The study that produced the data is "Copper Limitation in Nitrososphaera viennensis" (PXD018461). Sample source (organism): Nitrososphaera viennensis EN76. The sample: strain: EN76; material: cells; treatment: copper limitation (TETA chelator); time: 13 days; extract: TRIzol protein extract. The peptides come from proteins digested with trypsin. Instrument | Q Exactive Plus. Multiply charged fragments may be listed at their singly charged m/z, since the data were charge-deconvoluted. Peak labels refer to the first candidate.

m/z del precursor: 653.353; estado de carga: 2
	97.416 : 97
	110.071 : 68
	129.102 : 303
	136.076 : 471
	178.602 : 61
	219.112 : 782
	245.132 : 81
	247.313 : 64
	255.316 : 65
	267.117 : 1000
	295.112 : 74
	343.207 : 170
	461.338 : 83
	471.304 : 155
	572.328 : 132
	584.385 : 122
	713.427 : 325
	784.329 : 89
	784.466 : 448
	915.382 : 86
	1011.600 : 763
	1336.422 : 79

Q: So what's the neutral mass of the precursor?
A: By the relation M = (m/z − 1.00728) × 2, M is 1304.691 Da.

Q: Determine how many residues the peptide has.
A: It has 12 residues.

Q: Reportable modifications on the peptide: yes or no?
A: Nope.

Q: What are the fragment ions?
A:
343.207 y3 +PRA
471.304 y4 +K
584.385 y5 +I
713.427 y6 +E
784.466 y7 +A
1011.600 y10 +GGL
295.112 b2 +YM
267.117 a2
136.076 imm(Y)

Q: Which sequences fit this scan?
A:
* YMGGLAEIKPRA [high]

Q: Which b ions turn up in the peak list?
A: b2.

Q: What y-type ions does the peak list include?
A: y3, y4, y5, y6, y7 and y10.

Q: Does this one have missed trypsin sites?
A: No cut occurred after R11, so the count is 1.